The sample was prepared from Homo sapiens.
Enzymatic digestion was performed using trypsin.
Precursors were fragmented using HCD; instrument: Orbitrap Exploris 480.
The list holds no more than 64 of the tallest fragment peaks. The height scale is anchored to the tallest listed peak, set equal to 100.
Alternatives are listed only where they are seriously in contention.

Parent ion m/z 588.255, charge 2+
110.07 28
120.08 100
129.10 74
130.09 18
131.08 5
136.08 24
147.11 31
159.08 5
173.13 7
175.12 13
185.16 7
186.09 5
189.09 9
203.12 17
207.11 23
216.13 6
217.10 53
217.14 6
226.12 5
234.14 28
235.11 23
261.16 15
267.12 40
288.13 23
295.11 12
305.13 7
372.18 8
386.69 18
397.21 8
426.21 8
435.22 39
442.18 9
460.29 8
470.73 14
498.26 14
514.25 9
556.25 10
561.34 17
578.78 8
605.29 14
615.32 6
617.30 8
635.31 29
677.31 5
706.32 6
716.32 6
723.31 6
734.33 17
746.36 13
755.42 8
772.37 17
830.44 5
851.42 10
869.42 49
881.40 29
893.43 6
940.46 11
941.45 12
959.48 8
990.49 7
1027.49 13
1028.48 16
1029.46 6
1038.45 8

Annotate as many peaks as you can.
  120.08 immonium F
  129.10 y1-18
  130.09 y1-17
  147.11 y1
  261.16 y2
  267.12 a2
  295.11 b2
  442.18 b3
  556.25 parent-64(2+)
  605.29 y5
  716.32 y6-18
  734.33 y6
  881.40 y7

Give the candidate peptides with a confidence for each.
M(ox)FFETNENK
Certainty: confident, 99%

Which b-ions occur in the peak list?
b2 and b3.

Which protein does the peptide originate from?
LINE-1 retrotransposable element ORF2 protein (O00370), residues 272 to 280.